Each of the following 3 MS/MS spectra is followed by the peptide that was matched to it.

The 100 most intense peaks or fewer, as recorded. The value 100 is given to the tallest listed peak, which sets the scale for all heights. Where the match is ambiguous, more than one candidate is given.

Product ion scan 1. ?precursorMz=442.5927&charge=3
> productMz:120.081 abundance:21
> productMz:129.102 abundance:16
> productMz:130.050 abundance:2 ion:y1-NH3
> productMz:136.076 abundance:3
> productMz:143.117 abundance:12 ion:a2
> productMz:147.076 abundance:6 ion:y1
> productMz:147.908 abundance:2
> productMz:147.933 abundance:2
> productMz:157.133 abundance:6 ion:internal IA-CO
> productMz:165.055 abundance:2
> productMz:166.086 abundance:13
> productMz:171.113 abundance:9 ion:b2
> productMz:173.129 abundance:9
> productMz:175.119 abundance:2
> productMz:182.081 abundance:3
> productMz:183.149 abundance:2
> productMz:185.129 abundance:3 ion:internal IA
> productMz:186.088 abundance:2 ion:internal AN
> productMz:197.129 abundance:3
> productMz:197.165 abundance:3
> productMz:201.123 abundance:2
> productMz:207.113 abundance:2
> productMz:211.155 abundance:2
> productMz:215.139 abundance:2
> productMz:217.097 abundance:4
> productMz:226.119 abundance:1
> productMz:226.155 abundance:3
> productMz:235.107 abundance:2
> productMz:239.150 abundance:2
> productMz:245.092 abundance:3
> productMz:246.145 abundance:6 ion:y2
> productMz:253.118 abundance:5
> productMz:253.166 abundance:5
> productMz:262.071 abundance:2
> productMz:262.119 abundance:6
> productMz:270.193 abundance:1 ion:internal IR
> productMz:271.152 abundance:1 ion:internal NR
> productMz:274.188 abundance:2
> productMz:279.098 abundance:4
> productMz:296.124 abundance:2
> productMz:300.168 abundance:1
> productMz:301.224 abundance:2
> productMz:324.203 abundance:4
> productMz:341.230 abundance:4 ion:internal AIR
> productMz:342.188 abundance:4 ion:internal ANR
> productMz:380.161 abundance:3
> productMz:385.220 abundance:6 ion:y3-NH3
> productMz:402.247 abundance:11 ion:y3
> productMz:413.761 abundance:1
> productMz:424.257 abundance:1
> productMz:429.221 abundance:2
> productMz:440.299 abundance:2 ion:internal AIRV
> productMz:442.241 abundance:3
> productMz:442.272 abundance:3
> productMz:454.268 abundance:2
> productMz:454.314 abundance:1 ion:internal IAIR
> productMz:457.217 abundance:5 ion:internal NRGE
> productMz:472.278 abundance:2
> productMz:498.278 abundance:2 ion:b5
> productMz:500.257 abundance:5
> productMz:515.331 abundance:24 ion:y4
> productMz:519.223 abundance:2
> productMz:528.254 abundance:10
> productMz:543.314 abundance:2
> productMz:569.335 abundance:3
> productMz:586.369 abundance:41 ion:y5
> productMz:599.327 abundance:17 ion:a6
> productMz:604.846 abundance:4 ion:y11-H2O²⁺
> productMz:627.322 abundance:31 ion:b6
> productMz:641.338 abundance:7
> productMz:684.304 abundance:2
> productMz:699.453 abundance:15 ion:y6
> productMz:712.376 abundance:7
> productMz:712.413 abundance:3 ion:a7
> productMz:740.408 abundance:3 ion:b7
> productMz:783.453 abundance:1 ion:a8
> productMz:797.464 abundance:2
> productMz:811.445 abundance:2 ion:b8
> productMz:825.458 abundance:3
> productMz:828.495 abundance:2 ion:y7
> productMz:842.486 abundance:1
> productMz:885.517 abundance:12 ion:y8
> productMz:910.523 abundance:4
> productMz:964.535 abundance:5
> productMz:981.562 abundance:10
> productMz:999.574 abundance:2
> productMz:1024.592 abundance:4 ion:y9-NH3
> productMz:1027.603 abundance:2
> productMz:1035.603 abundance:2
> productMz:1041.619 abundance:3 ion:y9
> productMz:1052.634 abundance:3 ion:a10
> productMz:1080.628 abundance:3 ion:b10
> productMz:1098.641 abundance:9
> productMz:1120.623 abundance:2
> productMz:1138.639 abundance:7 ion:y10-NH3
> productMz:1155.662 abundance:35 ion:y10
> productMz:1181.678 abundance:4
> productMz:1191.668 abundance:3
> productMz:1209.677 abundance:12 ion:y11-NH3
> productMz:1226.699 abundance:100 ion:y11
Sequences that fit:
1. VANRGEIAIRVQ 99%

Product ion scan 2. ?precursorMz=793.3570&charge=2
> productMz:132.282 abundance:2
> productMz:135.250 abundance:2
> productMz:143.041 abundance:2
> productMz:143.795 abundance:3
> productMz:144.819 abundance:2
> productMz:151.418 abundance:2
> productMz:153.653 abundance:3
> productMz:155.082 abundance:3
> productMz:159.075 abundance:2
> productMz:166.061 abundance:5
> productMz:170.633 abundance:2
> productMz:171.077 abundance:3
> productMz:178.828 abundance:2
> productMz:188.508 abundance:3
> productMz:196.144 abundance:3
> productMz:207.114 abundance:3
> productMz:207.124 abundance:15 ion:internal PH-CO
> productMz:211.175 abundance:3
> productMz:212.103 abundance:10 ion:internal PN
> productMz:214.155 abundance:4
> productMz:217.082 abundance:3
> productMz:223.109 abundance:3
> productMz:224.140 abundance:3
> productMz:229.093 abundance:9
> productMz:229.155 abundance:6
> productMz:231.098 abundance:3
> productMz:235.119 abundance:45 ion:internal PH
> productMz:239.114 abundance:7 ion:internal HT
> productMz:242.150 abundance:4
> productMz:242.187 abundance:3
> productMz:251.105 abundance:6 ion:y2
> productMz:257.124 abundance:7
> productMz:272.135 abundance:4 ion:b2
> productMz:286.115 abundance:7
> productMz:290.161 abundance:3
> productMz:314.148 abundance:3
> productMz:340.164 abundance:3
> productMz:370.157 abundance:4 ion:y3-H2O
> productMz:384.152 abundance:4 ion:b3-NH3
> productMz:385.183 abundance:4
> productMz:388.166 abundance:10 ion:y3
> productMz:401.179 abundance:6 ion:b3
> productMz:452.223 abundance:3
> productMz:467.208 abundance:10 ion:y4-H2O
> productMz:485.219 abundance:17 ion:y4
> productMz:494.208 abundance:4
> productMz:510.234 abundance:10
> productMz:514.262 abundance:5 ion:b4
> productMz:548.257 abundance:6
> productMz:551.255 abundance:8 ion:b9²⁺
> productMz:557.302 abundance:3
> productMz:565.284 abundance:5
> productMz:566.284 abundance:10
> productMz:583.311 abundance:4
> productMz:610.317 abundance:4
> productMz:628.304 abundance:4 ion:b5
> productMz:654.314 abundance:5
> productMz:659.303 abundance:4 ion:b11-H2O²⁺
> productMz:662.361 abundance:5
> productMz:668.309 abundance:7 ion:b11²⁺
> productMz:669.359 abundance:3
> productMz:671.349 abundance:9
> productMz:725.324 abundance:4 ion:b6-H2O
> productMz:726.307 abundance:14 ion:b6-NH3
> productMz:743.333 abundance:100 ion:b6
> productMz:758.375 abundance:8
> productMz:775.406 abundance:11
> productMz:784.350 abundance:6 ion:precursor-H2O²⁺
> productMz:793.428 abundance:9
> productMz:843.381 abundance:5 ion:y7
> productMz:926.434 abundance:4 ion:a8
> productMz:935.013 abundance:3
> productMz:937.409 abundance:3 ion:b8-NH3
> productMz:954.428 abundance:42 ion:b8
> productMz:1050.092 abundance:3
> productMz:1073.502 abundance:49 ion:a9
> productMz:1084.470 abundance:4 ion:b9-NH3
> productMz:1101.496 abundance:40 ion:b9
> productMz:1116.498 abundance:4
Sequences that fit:
1. RDELNDPNFPHTM 99%

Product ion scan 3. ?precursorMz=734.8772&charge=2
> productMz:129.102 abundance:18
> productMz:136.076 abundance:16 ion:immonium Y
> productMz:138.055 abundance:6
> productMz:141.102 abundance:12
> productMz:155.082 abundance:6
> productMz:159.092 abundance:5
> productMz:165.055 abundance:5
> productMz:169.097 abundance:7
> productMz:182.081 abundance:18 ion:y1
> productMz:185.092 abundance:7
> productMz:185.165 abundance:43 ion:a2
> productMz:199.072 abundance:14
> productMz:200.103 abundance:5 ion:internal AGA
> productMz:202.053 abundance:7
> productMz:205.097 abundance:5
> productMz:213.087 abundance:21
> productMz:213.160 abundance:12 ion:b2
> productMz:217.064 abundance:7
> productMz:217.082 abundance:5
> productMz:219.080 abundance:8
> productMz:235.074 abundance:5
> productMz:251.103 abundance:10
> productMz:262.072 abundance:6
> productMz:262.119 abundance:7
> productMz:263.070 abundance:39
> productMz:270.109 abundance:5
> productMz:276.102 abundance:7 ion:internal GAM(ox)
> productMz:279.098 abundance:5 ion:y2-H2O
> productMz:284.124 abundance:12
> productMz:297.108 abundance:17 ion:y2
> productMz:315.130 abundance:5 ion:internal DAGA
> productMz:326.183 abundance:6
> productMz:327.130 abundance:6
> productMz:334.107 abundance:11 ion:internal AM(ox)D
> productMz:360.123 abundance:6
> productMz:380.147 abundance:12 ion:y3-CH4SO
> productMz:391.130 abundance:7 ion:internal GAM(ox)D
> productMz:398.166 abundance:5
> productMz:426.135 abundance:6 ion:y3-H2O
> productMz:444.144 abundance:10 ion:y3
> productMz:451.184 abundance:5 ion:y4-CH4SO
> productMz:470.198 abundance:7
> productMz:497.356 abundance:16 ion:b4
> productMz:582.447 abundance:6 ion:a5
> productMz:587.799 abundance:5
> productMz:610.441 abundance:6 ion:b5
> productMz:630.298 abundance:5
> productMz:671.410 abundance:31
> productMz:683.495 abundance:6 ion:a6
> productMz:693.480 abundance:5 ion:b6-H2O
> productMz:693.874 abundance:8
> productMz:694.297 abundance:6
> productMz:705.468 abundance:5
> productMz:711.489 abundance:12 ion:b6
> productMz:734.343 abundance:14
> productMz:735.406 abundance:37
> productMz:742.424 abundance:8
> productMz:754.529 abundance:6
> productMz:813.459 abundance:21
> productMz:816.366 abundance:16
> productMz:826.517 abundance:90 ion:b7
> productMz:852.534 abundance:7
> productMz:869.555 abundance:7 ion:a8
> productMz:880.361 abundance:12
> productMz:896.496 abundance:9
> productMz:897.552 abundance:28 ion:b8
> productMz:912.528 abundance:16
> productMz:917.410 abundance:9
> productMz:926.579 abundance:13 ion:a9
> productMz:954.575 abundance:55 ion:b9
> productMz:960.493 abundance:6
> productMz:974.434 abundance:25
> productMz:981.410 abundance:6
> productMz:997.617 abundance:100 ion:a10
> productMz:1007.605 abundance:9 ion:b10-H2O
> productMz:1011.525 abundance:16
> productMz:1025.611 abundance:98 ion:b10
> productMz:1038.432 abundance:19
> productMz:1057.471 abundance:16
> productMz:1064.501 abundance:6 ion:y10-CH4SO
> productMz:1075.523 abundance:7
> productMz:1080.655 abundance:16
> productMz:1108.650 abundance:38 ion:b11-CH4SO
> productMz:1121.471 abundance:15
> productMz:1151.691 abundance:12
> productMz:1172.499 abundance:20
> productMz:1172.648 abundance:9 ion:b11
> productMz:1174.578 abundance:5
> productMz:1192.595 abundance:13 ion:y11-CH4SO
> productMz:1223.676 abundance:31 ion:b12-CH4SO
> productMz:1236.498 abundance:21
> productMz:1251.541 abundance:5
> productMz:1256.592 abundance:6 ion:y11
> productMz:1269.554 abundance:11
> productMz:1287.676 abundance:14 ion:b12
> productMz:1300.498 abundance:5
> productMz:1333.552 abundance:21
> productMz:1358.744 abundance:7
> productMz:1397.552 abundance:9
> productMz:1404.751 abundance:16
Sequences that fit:
1. IVKRLTDAGAM(ox)DY 99%

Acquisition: The sample was prepared from Caenorhabditis elegans. The digestion used chymotrypsin.